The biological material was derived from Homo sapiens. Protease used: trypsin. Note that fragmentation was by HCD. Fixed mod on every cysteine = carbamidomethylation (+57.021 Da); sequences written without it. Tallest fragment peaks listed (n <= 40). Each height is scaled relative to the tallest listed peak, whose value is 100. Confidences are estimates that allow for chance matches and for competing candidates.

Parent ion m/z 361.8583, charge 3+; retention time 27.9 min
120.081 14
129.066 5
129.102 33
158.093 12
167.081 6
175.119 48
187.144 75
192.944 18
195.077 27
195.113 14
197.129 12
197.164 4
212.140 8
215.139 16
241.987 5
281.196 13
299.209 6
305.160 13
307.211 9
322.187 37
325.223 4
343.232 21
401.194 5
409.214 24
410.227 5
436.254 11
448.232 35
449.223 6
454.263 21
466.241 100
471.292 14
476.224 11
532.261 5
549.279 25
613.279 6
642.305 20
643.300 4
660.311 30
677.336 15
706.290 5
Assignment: KTIQM[Oxidation]GSFR
Reliability: high
PTMs: oxidation on M5
Elemental formula: C46H78N14O14S
Cleavages seen: 6 of 8
Protein's organism: Homo sapiens
Observed mass: 1082.553 Da
Peak assignments:
y1: 175.119
y2: 322.187
y3: 409.214
y4: 466.241
y5: 613.279
b3: 343.232
b4: 471.292
y1-NH3: 158.093
y2-NH3: 305.160
y4-H2O: 448.232
y5-CH4SO: 549.279
y6-CH4SO: 677.336
b2-H2O: 212.140
b3-H2O: 325.223
b4-NH3: 454.263
int. TI-CO: 187.144
int. TI-H2O: 197.129
int. TI: 215.139
immonium F: 120.081